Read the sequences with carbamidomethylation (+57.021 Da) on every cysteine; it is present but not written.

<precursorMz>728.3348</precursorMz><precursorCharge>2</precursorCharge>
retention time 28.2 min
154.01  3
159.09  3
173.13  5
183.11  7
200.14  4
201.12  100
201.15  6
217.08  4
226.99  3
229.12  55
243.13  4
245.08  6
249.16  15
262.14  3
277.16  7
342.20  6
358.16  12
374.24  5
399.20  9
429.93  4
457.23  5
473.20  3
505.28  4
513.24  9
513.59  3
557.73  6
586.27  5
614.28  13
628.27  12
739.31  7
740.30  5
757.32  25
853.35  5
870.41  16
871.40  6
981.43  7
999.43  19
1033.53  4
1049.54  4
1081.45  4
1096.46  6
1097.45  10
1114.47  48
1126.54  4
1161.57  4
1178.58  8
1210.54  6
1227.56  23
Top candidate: DIIDEIEDNHDK [99%]
Precursor mass error: +1.7 ppm
Explained intensity: 79%
Backbone bonds with an ion: 9 of 11
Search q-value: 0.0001
Peak assignments: {"y2 +DK": 262.14, "y3 +H": 399.20, "y4 +N": 513.24, "y5 +D": 628.27, "y6 +E": 757.32, "y7 +I": 870.41, "y8 +E": 999.43, "y9 +D": 1114.47, "y9^2+": 557.73, "y10 +I": 1227.56, "y10^2+": 614.28, "b2 +DI": 229.12, "b3 +I": 342.20, "b4 +D": 457.23, "b5 +E": 586.27, "y6-H2O": 739.31, "y6-NH3": 740.30, "y8-H2O": 981.43, "y9-H2O": 1096.46, "y9-NH3": 1097.45, "y10-NH3": 1210.54, "a2": 201.12, "DE-CO internal": 217.08, "EI internal": 243.13, "DE internal": 245.08, "IDE internal": 358.16}

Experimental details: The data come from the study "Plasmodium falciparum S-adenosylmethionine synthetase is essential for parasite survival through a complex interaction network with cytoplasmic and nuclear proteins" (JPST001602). Recorded for this sample: organism: Plasmodium falciparum; strain: NF54; extract: streptavidin pull-down of biotinylated proteins; method: nanoLC-MS/MS Orbitrap Exploris 480 DDA positive mode. Proteolysis was carried out with trypsin. The technique used to fragment the peptides was HCD.